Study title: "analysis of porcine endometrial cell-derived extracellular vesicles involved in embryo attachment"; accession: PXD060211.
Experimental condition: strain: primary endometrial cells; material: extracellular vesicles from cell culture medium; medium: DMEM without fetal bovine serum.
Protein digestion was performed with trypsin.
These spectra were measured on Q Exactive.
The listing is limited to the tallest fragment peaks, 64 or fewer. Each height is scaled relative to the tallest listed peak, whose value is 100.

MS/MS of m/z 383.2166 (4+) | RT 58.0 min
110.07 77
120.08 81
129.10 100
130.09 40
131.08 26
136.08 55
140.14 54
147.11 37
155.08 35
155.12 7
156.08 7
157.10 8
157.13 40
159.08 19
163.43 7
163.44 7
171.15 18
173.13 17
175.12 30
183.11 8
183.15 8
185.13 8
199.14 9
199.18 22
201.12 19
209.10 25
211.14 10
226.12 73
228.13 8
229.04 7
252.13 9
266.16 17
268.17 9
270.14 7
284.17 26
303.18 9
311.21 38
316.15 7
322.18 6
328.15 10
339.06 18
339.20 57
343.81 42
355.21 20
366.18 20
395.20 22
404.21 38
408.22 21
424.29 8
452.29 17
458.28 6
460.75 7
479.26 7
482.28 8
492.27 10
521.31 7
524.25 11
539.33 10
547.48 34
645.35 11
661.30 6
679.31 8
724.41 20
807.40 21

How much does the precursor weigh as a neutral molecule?
The value is 1528.837 Da, the product of (m/z − 1.00728) and 4.

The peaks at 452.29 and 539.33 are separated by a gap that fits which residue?
The observed gap, 87.04, agrees with the residue mass of serine (S), 87.03.

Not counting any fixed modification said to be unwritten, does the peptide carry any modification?
Nope.

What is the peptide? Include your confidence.
LPGALSALSDLHAHK [high]

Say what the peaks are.
y1-H2O 129.10
immonium H 110.07
PGA internal 226.12
b4 339.20
y1-NH3 130.09
a4 311.21
y7^2+ 404.21
y1 147.11
y2 284.17
y7-H2O^2+ 395.20
y7 807.40
y3 355.21
DLH internal 366.18
y2-H2O 266.16
b5 452.29
b2 211.14
y4 492.27
b6 539.33
b3 268.17
y5^2+ 303.18
a5 424.29
a2 183.15
b6-H2O 521.31
y8^2+ 460.75
LSD internal 316.15

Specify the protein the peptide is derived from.
Hemoglobin subunit alpha (HBA, P01965), residues 76 to 90; the same sequence is also encoded elsewhere (other genes: 4).

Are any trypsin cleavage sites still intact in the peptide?
Count: 0.

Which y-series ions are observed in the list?
y1, y2, y3, y4, y5, y7 and y8.